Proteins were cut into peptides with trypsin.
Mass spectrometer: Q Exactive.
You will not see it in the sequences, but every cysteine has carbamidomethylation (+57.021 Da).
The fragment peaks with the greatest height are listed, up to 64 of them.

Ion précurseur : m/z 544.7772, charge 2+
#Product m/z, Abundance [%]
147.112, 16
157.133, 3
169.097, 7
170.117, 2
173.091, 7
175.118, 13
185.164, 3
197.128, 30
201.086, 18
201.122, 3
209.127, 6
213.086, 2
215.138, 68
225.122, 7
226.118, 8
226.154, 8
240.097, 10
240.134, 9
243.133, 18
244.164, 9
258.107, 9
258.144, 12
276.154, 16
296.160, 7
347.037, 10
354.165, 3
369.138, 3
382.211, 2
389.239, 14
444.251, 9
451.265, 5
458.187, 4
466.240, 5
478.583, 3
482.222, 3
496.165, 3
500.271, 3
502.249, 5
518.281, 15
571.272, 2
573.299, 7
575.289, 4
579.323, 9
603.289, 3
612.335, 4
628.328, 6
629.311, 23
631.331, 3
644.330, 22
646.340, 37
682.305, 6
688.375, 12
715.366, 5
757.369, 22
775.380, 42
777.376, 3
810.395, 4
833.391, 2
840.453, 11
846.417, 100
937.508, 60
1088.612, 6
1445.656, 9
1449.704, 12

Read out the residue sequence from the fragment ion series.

Charge 2+ and m/z 544.7772 put the neutral mass of the precursor at 1087.540 Da.

y ions, from the C-terminus, starting at water plus a proton (19.018):
y1 147.112: +128.094 = K
y2 276.154: +129.042 = E
y3 389.239: +113.085 = L/I
y4 518.281: +129.042 = E
y5 646.340: +128.059 = Q
y6 775.380: +129.040 = E
y7 846.417: +71.037 = A
What is left from the last y ion to MH+: 242.13 = a mass that would fit E + L/I, or K + N

Reading the b ions from the N-terminus, with a proton (1.007) as the start:
b2 243.133: +242.126 = a mass that would fit E + L/I, or K + N
b? 571.272: +328.139 = unidentified residues

Reading, N- to C-terminus: <242.126>AEQELEK (unresolved stretches are given as masses). Any L could be I.

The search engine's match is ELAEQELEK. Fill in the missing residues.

242.126 Da is EL, whose residues add up to 242.127.
The peptide's calculated mass is 1087.540 Da.

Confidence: firm, 99%
Annotated peaks: y1 = 147.112 | y2 = 276.154 | y3 = 389.239 | y4 = 518.281 | y5 = 646.340 | y6 = 775.380 | y7 = 846.417 | b2 = 243.133 | b5 = 571.272 | y2-H2O = 258.144 | y4-H2O = 500.271 | y5-H2O = 628.328 | y5-NH3 = 629.311 | y6-H2O = 757.369 | b2-H2O = 225.122 | b3-H2O = 296.160 | b6-H2O = 682.305 | a2 = 215.138 | int AE-CO = 173.091 | int AE = 201.086 | int EQ-H2O = 240.097 | int EQ = 258.107 | int AEQE = 458.187